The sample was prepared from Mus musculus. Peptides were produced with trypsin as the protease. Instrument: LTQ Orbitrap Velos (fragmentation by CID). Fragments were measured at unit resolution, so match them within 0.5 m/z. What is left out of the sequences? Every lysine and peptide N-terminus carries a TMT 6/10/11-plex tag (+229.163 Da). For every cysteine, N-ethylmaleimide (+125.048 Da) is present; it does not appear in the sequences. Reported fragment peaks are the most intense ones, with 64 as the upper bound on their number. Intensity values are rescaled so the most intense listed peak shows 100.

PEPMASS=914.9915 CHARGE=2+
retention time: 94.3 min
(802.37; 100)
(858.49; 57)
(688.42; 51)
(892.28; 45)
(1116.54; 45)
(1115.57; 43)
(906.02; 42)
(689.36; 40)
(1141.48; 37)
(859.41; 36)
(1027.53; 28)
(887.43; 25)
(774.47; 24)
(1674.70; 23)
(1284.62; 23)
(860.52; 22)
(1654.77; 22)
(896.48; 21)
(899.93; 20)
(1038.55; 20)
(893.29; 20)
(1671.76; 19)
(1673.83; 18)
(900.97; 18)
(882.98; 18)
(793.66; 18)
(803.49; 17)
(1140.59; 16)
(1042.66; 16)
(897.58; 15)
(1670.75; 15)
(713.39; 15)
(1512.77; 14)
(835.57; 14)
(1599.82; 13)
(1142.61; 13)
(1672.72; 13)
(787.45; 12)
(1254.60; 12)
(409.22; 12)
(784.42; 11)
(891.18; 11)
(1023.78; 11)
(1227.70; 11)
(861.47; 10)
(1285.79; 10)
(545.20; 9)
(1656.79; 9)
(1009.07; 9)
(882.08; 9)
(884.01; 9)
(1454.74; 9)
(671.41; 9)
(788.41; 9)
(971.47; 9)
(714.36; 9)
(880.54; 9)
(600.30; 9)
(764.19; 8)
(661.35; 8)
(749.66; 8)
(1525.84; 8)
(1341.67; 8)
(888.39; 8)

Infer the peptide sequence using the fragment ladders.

The precursor m/z of 914.9915 at charge 2+ translates to a neutral mass of 1827.968 Da.

The y ions, taken from the C-terminus, build up from water plus a proton (19.018):
y? 688.42: +669.40 = an unresolved gap
y? 1027.53: +339.11 = an unresolved gap
y? 1140.59: +113.06 = L/I
y? 1227.70: +87.11 = S
y? 1284.62: +56.92 = G
y? 1512.77: +228.15 = C(+125.05)
How far from the last y ion to MH+? 316.21 = S with the terminal +229.16

The b series is read from the N-terminus and starts from a proton (1.007):
b2 545.20: +544.19 = a gap, perhaps C(+125.05) + S, or E + W, after taking off the terminal +229.16
b? 802.37: +257.17 = a gap, perhaps A + W, or E + Q, or R + T
b? 1141.48: +339.11 = an unresolved gap
b? 1254.60: +113.12 = L/I
b? 1341.67: +87.07 = S
b? 1454.74: +113.07 = L/I
b? 1525.84: +71.10 = A
b? 1654.77: +128.93 = E
From the last b ion to the whole peptide (MH+ - H2O): 156.20 = R

These singly charged ions give only part of the sequence: SCGSL[339.11 Da]LSLAER. L = Leu or Ile.

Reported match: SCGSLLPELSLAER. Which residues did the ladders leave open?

LPE accounts for the 339.11 gap (calc. 339.179).
Whole peptide: calculated 1827.960 Da, measured 1827.968.

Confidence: 0.99
Peaks accounted for: 688.42 is y6+; 409.22 is y7++; 1027.53 is y9+; 1140.59 is y10+; 1227.70 is y11+; 1284.62 is y12+; 1512.77 is y13+; 545.20 is b2+; 802.37 is b5+; 1141.48 is b8+; 1254.60 is b9+; 1341.67 is b10+; 1454.74 is b11+; 1525.84 is b12+; 1654.77 is b13+; 896.48 is y8-H2O+; 784.42 is b5-H2O+; 661.35 is a4+; 774.47 is a5+; 887.43 is a6+; 671.41 is b4-H2O+ or y6-NH3+; 906.02 is precursor-H2O++; 803.49 is b5+ M+1; 897.58 is y8-H2O+ M+1; 1142.61 is b8+ M+1; 1285.79 is y12+ M+1